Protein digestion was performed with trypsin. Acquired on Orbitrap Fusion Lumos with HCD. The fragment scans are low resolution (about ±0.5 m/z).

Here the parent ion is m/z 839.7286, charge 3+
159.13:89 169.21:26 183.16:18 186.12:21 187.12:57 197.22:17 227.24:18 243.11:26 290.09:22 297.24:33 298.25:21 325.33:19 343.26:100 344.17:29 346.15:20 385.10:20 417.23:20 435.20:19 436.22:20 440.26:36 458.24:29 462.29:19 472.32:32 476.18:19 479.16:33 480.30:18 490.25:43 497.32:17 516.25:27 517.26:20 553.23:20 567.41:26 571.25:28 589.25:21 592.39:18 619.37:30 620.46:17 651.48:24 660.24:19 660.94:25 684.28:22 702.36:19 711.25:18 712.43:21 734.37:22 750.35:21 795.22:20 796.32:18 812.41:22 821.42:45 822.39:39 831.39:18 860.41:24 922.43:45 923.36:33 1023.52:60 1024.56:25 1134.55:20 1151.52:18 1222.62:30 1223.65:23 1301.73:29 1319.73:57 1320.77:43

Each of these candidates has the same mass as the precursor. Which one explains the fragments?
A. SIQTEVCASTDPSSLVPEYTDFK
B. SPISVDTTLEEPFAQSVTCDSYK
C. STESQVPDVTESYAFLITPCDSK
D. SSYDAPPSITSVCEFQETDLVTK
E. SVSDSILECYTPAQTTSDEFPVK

Answer E: SVSDSILECYTPAQTTSDEFPVK.

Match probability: 0.99
Ion assignments:
ion	m/z
a2	159.13
b2-H2O	169.21
b2	187.12
y3-H2O	325.33
y3	343.26
b5-H2O	458.24
y4-H2O	472.32
b5	476.18
y4	490.25
b6-H2O	571.25
b6	589.25
y5	619.37
y12-H2O^2+	651.48
y12^2+	660.24
b7-H2O or b13^2+	684.28
b7	702.36
y13^2+	711.25
y6	734.37
y7	821.42
b8	831.39
y8	922.43
y8 isotope	923.36
y9	1023.52
y9 isotope	1024.56
y10-NH3	1134.55
y10	1151.52
y11	1222.62
y11 isotope	1223.65
y12	1319.73
y12 isotope	1320.77